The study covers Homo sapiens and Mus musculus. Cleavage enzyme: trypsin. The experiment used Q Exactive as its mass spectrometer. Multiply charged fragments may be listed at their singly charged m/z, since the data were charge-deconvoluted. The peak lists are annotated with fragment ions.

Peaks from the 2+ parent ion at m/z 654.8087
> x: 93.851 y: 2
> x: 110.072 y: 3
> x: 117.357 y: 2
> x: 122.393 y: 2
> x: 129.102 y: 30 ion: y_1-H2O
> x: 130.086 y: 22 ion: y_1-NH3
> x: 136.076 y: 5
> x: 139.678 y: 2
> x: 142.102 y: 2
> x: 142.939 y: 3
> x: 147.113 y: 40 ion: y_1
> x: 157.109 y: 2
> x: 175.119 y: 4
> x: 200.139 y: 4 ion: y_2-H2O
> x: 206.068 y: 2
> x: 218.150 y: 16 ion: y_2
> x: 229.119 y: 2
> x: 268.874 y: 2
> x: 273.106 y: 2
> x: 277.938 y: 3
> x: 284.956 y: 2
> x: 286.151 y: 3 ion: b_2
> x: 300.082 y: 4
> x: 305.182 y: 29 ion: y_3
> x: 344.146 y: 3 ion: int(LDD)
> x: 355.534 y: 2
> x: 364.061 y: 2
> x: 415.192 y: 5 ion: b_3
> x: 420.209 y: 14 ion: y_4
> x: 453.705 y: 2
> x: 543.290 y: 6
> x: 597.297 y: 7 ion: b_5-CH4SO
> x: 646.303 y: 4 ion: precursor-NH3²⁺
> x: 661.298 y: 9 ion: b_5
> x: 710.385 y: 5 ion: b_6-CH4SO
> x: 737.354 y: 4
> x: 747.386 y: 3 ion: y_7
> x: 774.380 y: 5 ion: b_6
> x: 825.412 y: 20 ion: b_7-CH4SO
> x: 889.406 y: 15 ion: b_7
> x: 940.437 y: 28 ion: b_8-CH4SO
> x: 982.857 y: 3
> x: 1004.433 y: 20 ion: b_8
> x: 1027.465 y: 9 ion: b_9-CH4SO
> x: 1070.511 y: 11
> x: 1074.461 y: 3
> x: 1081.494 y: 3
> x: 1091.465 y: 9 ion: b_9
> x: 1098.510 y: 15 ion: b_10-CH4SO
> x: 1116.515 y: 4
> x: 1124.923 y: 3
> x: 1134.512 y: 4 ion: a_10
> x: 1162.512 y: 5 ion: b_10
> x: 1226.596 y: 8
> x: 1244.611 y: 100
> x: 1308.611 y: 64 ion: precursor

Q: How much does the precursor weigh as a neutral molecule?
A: Take the m/z, subtract 1.00728, multiply what remains by 2, and you get 1307.603 Da.

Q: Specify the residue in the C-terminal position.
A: Residue: lysine (K).

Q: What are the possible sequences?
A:
  REEM(+15.99)VLDDSAK, probability 99%

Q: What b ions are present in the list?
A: b2, b3, b5, b6, b7, b8, b9 and b10.